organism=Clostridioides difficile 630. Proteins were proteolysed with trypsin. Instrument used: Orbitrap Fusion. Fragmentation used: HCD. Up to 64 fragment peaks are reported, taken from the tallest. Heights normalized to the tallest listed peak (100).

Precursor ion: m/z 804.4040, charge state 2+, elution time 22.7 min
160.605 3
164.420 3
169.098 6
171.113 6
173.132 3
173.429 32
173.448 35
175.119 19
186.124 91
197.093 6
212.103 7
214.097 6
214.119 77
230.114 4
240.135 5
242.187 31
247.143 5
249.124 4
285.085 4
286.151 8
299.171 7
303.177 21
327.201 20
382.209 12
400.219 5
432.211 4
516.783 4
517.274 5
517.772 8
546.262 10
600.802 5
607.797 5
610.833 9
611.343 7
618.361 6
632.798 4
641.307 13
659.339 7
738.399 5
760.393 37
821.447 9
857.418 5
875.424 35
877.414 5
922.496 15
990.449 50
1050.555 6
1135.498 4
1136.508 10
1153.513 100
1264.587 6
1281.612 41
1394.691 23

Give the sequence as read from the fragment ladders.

Precursor m/z = 804.4040, charge = 2+, neutral mass = 1606.793 Da.

y series read C-terminus first; origin at water plus a proton (19.018):
y1 175.119: +156.101 = R
y2 303.177: +128.058 = Q
y4 546.262: +243.085 = a mass that would fit D + Q, or E + N, or G + W
y5 659.339: +113.077 = L/I
y6 760.393: +101.054 = T
y7 875.424: +115.031 = D
y8 990.449: +115.025 = D
y9 1153.513: +163.064 = Y
y10 1281.612: +128.099 = K
y11 1394.691: +113.079 = L/I
MH+ exceeds the last y ion by 213.11, corresponding to a mass that would fit G + R, or N + V

Here is the b series, read from the N-terminus and starting from a proton (1.007):
b2 214.119: +213.112 = a mass that would fit G + R, or N + V
b3 327.201: +113.082 = L/I
b5 618.361: +291.160 = a mass that would fit K + Y

These steps get as far as {213.112}LKYDDTL{243.085}QR, leaving the gaps open. L = Leu or Ile.

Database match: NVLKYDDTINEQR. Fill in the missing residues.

213.112 = NV (calculated 213.111)
243.085 = NE (calculated 243.086)
Total: 1606.795 Da calculated, 1606.793 Da from the precursor.

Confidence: 0.99
Peak assignments: y1 at 175.119, y2 at 303.177, y4 at 546.262, y5 at 659.339, y6 at 760.393, y7 at 875.424, y8 at 990.449, y9 at 1153.513, y10 at 1281.612, y10²⁺ at 641.307, y11 at 1394.691, b2 at 214.119, b3 at 327.201, b5 at 618.361, y2-NH3 at 286.151, y7-H2O at 857.418, y9-H2O at 1135.498, y10-NH3 at 1264.587, y10-NH3²⁺ at 632.798, b2-NH3 at 197.093, a2 at 186.124, internal-LK at 242.187